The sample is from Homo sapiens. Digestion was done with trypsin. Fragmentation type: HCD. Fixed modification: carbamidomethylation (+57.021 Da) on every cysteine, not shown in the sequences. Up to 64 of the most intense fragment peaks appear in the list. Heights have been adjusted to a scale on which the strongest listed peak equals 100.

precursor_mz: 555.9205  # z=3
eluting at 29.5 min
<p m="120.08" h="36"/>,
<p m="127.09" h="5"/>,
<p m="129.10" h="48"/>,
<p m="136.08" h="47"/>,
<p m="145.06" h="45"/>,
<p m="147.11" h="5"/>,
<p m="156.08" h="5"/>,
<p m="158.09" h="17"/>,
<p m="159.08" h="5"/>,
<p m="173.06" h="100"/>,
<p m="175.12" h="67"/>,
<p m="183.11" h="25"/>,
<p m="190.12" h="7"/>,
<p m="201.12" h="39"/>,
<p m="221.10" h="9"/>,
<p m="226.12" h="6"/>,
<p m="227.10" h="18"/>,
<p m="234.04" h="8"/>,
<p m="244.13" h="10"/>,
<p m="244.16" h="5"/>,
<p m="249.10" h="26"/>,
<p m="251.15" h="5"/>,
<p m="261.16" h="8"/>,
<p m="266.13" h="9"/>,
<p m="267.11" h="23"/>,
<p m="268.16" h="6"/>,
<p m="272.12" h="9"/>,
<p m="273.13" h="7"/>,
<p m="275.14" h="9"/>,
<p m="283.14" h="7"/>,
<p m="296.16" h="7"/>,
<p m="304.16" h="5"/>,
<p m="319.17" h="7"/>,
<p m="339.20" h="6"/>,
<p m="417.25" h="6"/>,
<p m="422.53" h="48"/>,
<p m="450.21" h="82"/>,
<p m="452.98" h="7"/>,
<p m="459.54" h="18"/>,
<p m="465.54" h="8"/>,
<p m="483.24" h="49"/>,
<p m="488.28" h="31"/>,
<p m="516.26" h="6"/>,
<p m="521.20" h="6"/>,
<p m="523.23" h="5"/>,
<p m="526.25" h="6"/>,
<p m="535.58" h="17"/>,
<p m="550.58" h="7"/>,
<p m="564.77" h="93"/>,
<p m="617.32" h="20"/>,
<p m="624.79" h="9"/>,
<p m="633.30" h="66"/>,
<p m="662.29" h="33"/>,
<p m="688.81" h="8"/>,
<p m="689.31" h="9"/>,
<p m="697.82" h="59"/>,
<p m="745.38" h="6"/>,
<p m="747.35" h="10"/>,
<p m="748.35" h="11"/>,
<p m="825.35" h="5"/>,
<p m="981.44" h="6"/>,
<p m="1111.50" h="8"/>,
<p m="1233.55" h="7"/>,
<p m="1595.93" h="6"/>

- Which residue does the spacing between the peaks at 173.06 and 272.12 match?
  The gap amounts to 99.06; the matching residue is valine (V) at residue mass 99.07.

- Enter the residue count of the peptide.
  The peptide has 13 residues.

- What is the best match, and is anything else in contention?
  #1 (+43.01)-EVEHYFRPDMGSR: 0.99

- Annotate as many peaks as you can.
  - Imm-F, 120.08
- Imm-Y, 136.08
- a1, 145.06
- y1-NH3, 158.09
- b1, 173.06
- y1, 175.12
- a2, 244.13
- int EH-H2O, 249.10
- int EH, 267.11
- b2, 272.12
- y3, 319.17
- y10³⁺, 422.53
- y4, 450.21
- y11³⁺, 465.54
- y8²⁺, 483.24
- int FRPD, 516.26
- y9²⁺, 564.77
- y10-NH3²⁺, 624.79
- y10²⁺, 633.30
- y6, 662.29
- y11-H2O²⁺, 688.81
- y11-NH3²⁺, 689.31
- y11²⁺, 697.82
- y12²⁺, 747.35
- y9-NH3, 1111.50